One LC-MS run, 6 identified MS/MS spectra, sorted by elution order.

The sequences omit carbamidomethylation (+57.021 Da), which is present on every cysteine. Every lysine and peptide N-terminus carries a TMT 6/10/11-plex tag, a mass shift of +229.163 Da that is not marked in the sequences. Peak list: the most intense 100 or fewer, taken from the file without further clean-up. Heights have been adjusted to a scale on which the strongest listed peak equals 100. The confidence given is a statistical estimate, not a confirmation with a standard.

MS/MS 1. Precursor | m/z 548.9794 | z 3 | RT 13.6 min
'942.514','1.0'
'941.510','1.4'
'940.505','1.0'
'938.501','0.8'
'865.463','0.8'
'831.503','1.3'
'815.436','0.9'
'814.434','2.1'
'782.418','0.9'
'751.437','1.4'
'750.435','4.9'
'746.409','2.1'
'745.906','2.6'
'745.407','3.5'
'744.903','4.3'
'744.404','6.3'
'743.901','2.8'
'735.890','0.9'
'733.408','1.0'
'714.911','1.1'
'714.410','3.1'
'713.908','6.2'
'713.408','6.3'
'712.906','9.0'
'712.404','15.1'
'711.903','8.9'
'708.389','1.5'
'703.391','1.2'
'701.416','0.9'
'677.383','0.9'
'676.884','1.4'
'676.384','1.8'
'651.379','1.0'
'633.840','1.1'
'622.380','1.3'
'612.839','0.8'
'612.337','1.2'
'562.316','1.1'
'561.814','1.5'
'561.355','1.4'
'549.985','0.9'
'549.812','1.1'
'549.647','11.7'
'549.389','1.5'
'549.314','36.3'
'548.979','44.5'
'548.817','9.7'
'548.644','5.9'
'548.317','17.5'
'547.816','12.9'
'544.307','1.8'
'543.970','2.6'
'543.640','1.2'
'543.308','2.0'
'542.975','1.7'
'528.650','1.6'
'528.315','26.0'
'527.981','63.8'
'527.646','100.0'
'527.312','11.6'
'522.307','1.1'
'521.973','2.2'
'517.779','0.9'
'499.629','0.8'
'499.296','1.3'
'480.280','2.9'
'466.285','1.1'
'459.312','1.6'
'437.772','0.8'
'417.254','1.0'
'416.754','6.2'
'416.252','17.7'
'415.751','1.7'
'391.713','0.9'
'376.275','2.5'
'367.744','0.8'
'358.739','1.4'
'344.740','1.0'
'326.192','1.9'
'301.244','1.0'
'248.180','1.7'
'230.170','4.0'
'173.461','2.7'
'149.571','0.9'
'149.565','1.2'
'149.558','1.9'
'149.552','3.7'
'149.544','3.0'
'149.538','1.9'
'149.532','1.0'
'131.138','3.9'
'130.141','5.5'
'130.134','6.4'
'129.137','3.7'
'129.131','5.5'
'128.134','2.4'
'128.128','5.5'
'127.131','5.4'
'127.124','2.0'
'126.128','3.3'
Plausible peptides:
* KEDQYM[+15.9949]K | 90%
Formula: C64[13C]12H124N13[15N]3O21S | Monoisotopic mass: 1643.9161 Da | Error: +0.1 ppm | From protein: Biliverdin reductase A (BLVRA, P53004) | Order taken from the database: K1-E2
Fragment annotation: 126.128: tag reporter, 127.124: tag reporter, 127.131: tag reporter, 128.128: tag reporter, 128.134: tag reporter, 129.131: tag reporter, 129.137: tag reporter, 130.134: tag reporter, 130.141: tag reporter, 131.138: tag reporter, 230.170: tag ion, 358.739: b2(2+), 376.275: y1, 416.252: b3(2+), 416.754: b3(2+) iso1, 417.254: b3(2+) iso2, 459.312: y2-CH4SO, 480.280: b4(2+), 527.646: parent-CH4SO(3+), 527.981: parent-CH4SO(3+) iso1, 528.315: parent-CH4SO(3+) iso2, 528.650: parent-CH4SO(3+) iso3, 542.975: parent-H2O(3+), 543.308: parent-NH3(3+), 543.640: parent-NH3(3+) iso1, 548.979: parent(3+), 549.314: parent(3+) iso1, 549.647: parent(3+) iso2, 549.985: parent(3+) iso3, 561.814: b5(2+), 562.316: b5(2+) iso1, 622.380: y3-CH4SO, 750.435: y4-CH4SO, 751.437: y4-CH4SO iso1, 814.434: y4, 815.436: y4 iso1, 831.503: b3, 865.463: y5-CH4SO

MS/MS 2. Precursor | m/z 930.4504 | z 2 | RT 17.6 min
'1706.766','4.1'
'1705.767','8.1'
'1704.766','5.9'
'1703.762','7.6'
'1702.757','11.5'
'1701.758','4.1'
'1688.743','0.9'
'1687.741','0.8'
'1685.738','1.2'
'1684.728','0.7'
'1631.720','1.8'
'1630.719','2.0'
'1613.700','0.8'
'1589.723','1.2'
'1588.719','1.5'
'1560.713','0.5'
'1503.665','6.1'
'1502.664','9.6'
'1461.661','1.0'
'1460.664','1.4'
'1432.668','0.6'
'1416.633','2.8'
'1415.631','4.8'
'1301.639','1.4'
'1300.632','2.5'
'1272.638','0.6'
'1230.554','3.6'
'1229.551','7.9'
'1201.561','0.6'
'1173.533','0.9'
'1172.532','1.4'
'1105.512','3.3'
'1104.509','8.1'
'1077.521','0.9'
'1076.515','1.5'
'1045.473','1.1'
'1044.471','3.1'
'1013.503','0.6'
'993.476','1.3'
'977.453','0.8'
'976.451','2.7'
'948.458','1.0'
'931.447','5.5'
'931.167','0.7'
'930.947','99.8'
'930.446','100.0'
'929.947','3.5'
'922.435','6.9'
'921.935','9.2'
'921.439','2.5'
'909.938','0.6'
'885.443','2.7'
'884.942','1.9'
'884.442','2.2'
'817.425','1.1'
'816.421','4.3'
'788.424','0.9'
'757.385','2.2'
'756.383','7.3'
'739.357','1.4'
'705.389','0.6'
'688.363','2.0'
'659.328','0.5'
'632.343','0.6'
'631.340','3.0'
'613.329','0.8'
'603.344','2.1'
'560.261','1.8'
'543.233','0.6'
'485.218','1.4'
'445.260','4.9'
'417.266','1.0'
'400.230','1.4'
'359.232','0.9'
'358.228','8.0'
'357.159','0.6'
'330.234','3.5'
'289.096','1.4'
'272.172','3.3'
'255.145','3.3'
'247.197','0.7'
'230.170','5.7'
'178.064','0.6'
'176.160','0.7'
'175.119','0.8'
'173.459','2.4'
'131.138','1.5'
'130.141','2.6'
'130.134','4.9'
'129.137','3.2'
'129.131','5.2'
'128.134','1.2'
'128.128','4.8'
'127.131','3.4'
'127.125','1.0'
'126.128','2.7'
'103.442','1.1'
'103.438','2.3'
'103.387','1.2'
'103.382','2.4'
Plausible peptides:
* QSWGQCQPVCQPR | 99%
Formula: C75[13C]4H123N24[15N]O23S2 | Monoisotopic mass: 1858.8770 Da | Error: +5.0 ppm | From protein: Nephronectin (NPNT, Q6UXI9) | Order taken from the database: none
Fragment annotation: 126.128: tag reporter, 127.125: tag reporter, 127.131: tag reporter, 128.128: tag reporter, 128.134: tag reporter, 129.131: tag reporter, 129.137: tag reporter, 130.134: tag reporter, 130.141: tag reporter, 131.138: tag reporter, 175.119: y1, 230.170: tag ion, 255.145: y2-NH3, 272.172: y2, 289.096: internal QC, 330.234: a1, 357.159: internal PVC, 358.228: b1, 359.232: b1 iso1, 400.230: y3, 417.266: a2, 445.260: b2, 485.218: internal CQPV, 543.233: y4-NH3, 560.261: y4, 603.344: a3, 613.329: b3-H2O, 631.340: b3, 632.343: b3 iso1, 659.328: y5, 688.363: b4, 739.357: y6-NH3, 756.383: y6, 757.385: y6 iso1, 788.424: a5, 816.421: b5, 817.425: b5 iso1, 884.442: y7, 921.439: parent-H2O(2+), 921.935: parent-NH3(2+), 922.435: parent-NH3(2+) iso1, 930.446: parent(2+), 930.947: parent(2+) iso1, 931.447: parent(2+) iso2, 948.458: a6, 976.451: b6, 977.453: b6 iso1, 1044.471: y8, 1045.473: y8 iso1, 1076.515: a7, 1077.521: a7 iso1, 1104.509: b7, 1105.512: b7 iso1, 1172.532: y9, 1173.533: y9 iso1, 1201.561: b8, 1229.551: y10, 1230.554: y10 iso1, 1272.638: a9, 1300.632: b9, 1301.639: b9 iso1, 1415.631: y11, 1416.633: y11 iso1, 1432.668: a10, 1460.664: b10, 1461.661: b10 iso1, 1502.664: y12, 1503.665: y12 iso1, 1588.719: b11, 1589.723: b11 iso1

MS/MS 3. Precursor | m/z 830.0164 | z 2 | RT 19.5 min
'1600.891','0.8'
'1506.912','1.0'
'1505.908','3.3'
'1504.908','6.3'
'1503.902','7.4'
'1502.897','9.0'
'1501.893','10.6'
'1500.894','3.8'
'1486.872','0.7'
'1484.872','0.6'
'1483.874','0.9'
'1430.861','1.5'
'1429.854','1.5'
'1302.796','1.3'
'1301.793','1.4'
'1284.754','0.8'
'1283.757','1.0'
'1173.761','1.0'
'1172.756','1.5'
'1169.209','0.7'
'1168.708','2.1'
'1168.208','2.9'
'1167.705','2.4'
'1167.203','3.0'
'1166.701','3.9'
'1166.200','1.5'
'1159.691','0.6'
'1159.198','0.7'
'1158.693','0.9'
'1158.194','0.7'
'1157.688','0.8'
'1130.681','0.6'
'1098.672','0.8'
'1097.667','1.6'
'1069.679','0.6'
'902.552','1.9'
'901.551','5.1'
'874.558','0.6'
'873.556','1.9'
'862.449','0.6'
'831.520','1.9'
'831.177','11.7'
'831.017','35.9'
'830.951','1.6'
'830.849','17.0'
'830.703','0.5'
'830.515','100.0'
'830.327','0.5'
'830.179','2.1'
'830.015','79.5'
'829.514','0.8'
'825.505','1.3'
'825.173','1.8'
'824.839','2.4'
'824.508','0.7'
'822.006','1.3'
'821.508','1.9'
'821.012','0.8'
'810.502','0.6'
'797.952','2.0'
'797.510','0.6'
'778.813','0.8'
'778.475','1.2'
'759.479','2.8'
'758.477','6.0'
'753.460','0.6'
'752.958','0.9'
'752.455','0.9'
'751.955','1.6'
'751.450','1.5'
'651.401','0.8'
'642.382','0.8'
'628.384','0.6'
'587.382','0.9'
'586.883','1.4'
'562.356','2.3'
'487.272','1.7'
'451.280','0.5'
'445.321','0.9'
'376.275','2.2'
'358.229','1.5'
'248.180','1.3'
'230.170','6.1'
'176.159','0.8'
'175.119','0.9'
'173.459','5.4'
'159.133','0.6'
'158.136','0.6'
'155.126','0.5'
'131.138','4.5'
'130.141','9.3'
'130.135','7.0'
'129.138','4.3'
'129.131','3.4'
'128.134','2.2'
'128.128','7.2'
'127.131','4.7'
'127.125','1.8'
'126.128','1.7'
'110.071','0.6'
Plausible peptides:
* QEGKPVWK | 98%
Formula: C69[13C]12H130N15[15N]3O18 | Monoisotopic mass: 1658.0124 Da | Error: +3.5 ppm | From protein: Mitochondrial enolase superfamily member 1 (ENOSF1, Q7L5Y1) | Order taken from the database: G3-K4, P5-V6
Fragment annotation: 126.128: tag reporter, 127.125: tag reporter, 127.131: tag reporter, 128.128: tag reporter, 128.134: tag reporter, 129.131: tag reporter, 129.138: tag reporter, 130.135: tag reporter, 130.141: tag reporter, 131.138: tag reporter, 230.170: tag ion, 358.229: b1, 376.275: y1, 451.280: b4(2+), 487.272: b2, 562.356: y2, 586.883: y6(2+), 587.382: y6(2+) iso1, 642.382: b7(2+), 651.401: y7(2+), 758.477: y4, 759.479: y4 iso1, 821.012: parent-H2O(2+), 821.508: parent-NH3(2+), 822.006: parent-NH3(2+) iso1, 830.015: parent(2+), 830.515: parent(2+) iso1, 873.556: a4, 874.558: a4 iso1, 901.551: b4, 902.552: b4 iso1, 1069.679: a6, 1097.667: b6, 1098.672: b6 iso1, 1172.756: y6, 1173.761: y6 iso1, 1283.757: b7, 1284.754: b7 iso1, 1301.793: y7, 1302.796: y7 iso1

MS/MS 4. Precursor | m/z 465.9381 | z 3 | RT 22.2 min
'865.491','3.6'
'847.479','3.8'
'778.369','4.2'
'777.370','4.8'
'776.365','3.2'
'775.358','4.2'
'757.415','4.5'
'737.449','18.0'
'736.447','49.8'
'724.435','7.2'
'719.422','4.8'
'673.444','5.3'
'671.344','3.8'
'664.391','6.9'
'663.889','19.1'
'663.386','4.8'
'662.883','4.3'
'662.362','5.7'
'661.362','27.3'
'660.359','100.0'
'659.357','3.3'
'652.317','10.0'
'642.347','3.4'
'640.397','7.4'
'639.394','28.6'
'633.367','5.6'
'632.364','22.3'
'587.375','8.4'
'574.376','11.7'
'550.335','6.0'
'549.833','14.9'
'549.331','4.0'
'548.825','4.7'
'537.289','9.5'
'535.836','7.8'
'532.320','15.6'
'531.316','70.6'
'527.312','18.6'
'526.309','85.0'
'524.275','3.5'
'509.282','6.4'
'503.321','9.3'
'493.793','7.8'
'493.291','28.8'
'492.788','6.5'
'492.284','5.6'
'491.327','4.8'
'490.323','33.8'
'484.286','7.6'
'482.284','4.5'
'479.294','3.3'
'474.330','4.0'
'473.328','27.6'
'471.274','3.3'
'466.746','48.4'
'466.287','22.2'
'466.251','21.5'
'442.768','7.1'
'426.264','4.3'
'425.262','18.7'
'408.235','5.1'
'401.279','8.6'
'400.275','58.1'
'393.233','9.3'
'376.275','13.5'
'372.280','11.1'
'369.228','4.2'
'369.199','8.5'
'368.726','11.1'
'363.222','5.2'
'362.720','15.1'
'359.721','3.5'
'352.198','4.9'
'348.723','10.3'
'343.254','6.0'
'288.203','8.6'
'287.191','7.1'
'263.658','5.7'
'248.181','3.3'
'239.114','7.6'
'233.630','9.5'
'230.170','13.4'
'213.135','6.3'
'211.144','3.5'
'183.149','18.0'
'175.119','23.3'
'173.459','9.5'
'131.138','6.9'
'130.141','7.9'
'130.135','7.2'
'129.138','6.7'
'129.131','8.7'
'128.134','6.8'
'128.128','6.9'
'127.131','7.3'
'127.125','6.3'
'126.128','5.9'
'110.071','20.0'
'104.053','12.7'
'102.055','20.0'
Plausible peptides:
* GLMEPITHIR | 99%
Formula: C59[13C]4H107N16[15N]O16S | Monoisotopic mass: 1394.7907 Da | Error: +1.3 ppm | From protein: MYCBP-associated protein (MYCBPAP, Q8TBZ2) | Order taken from the database: none
Fragment annotation: 102.055: imm. E, 104.053: imm. M, 110.071: imm. H, 126.128: tag reporter, 127.125: tag reporter, 127.131: tag reporter, 128.128: tag reporter, 128.134: tag reporter, 129.131: tag reporter, 129.138: tag reporter, 130.135: tag reporter, 130.141: tag reporter, 131.138: tag reporter, 175.119: y1, 183.149: internal PI-CO, 211.144: internal PI, 213.135: y3(2+), 230.170: tag ion, 239.114: internal TH, 263.658: y4(2+), 287.191: b1, 288.203: y2, 352.198: internal ITH, 359.721: y6-H2O(2+), 368.726: y6(2+), 369.228: y6(2+) iso1, 372.280: a2, 400.275: b2, 401.279: b2 iso1, 408.235: y3-NH3, 425.262: y3, 426.264: y3 iso1, 503.321: a3, 509.282: y4-NH3, 526.309: y4, 527.312: y4 iso1, 531.316: b3, 532.320: b3 iso1, 632.364: a4, 633.367: a4 iso1, 639.394: y5, 640.397: y5 iso1, 642.347: b4-H2O, 660.359: b4, 661.362: b4 iso1, 662.362: b4 iso2, 719.422: y6-NH3, 736.447: y6, 737.449: y6 iso1, 757.415: b5, 847.479: y7-H2O, 865.491: y7

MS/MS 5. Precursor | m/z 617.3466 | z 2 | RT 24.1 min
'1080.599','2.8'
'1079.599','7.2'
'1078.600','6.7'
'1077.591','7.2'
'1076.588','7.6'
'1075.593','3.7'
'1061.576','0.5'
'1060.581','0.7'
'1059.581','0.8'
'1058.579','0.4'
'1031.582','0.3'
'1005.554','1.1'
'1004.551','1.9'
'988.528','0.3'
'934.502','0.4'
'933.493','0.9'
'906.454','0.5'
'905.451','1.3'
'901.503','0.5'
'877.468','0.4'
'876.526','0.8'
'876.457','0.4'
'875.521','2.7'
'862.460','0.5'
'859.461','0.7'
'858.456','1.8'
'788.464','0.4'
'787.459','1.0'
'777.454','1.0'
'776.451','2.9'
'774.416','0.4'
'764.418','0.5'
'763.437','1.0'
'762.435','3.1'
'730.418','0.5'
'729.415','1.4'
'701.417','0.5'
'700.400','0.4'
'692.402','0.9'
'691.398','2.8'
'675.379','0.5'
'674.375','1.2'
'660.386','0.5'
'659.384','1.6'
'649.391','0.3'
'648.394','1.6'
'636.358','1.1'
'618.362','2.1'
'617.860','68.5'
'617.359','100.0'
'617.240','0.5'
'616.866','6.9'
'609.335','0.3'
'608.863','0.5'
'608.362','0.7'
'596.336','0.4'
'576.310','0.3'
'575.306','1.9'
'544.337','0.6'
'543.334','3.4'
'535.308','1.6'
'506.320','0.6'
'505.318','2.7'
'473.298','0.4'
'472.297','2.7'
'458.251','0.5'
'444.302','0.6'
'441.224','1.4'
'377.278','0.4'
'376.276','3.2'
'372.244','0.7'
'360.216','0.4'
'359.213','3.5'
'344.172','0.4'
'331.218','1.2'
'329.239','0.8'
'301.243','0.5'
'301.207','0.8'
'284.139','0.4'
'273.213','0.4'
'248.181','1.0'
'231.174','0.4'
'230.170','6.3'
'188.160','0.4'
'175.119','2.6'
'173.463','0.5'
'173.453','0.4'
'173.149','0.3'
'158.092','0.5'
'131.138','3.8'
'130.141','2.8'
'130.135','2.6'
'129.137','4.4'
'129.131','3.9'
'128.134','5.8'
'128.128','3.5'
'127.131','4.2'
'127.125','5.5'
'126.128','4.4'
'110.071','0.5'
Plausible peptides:
* VMDVINSAR | 90%
Formula: C49[13C]4H93N14[15N]O16S | Monoisotopic mass: 1232.6750 Da | Error: +3.0 ppm | From protein: CDP-diacylglycerol--glycerol-3-phosphate 3-phosphatidyltransferase, mitochondrial (PGS1, Q32NB8) | Order taken from the database: none
Fragment annotation: 126.128: tag reporter, 127.125: tag reporter, 127.131: tag reporter, 128.128: tag reporter, 128.134: tag reporter, 129.131: tag reporter, 129.137: tag reporter, 130.135: tag reporter, 130.141: tag reporter, 131.138: tag reporter, 158.092: y1-NH3, 175.119: y1, 230.170: tag ion, 231.174: tag ion iso1, 301.243: a1, 329.239: b1, 575.306: b3, 576.310: b3 iso1, 659.384: y6, 660.386: y6 iso1, 674.375: b4, 675.379: b4 iso1, 774.416: y7, 787.459: b5, 788.464: b5 iso1, 901.503: b6, 905.451: y8, 906.454: y8 iso1, 988.528: b7, 1031.582: a8, 1059.581: b8, 1060.581: b8 iso1, 1061.576: b8 iso2
Probable second peptide in the scan: AAYIQPWR (2+, m/z 617.35): 372.244: b2, 458.251: y3, 535.308: b3, 648.394: b4, 776.451: b5, 862.460: y6, 933.493: y7

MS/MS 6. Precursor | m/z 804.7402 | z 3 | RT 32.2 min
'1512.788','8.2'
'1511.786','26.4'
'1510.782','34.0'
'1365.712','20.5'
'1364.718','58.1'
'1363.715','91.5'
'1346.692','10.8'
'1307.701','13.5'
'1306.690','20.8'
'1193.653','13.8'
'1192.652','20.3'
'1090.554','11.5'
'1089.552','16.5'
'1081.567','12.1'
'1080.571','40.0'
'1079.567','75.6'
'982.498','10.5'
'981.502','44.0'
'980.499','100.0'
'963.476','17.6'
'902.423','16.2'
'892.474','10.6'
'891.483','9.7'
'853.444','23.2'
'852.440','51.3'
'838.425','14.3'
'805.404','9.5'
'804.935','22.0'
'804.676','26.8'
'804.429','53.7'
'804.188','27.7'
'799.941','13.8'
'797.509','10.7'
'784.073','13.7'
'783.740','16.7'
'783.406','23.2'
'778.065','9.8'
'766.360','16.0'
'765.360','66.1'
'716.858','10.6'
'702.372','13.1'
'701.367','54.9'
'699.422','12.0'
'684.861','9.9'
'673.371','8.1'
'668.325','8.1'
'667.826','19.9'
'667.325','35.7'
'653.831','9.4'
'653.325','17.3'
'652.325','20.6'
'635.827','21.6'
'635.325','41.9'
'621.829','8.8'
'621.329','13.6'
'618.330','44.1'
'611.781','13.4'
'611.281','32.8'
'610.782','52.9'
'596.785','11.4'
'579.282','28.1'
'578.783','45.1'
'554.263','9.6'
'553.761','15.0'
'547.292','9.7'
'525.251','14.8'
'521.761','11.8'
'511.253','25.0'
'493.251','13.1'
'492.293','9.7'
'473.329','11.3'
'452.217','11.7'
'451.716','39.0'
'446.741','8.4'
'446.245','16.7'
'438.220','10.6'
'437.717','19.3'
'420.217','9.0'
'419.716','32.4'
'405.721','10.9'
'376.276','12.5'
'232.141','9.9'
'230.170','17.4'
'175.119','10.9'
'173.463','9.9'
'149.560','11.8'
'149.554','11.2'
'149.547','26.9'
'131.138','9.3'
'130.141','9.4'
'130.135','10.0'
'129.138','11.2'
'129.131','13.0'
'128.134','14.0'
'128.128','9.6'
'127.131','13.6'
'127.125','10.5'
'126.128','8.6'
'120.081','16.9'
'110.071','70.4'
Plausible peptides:
* TDTAM[+15.9949]HFGNLVQSICFLGR | 99%
Formula: C102[13C]4H167N28[15N]O31S2 | Monoisotopic mass: 2411.1929 Da | Error: +2.4 ppm | From protein: Inactive serine protease 54 (PRSS54, Q6PEW0) | Order taken from the database: T1-D2, S13-I14, F16-L17
Fragment annotation: 110.071: imm. H, 120.081: imm. F, 126.128: tag reporter, 127.125: tag reporter, 127.131: tag reporter, 128.128: tag reporter, 128.134: tag reporter, 129.131: tag reporter, 129.138: tag reporter, 130.135: tag reporter, 130.141: tag reporter, 131.138: tag reporter, 175.119: y1, 230.170: tag ion, 232.141: y2, 446.245: b2, 451.716: b6(2+), 452.217: b6(2+) iso1, 492.293: y4, 525.251: b7(2+), 547.292: b3, 553.761: b8(2+), 554.263: b8(2+) iso1, 610.782: b9(2+), 611.281: b9(2+) iso1, 611.781: b9(2+) iso2, 618.330: b4, 652.325: y5, 653.325: y5 iso1, 667.325: b10(2+), 667.826: b10(2+) iso1, 668.325: b10(2+) iso2, 701.367: b5-CH4SO, 702.372: b5-CH4SO iso1, 716.858: b11(2+), 765.360: b5, 766.360: b5 iso1, 783.406: parent-CH4SO(3+), 783.740: parent-CH4SO(3+) iso1, 784.073: parent-CH4SO(3+) iso2, 838.425: b6-CH4SO, 852.440: y7, 853.444: y7 iso1, 902.423: b6, 963.476: y8-NH3, 980.499: y8, 981.502: y8 iso1, 982.498: y8 iso2, 1079.567: y9, 1080.571: y9 iso1, 1081.567: y9 iso2, 1192.652: y10, 1193.653: y10 iso1, 1306.690: y11, 1307.701: y11 iso1, 1346.692: y12-NH3, 1363.715: y12, 1364.718: y12 iso1, 1365.712: y12 iso2, 1510.782: y13, 1511.786: y13 iso1, 1512.788: y13 iso2

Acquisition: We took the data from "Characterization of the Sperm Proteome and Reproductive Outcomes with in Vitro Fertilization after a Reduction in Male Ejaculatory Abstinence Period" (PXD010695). This one is from Homo sapiens. Sample conditions: material: sperm from semen; clinical group: normal. Enzyme used for proteolysis: trypsin. Instrument = Orbitrap Fusion; fragmentation = HCD.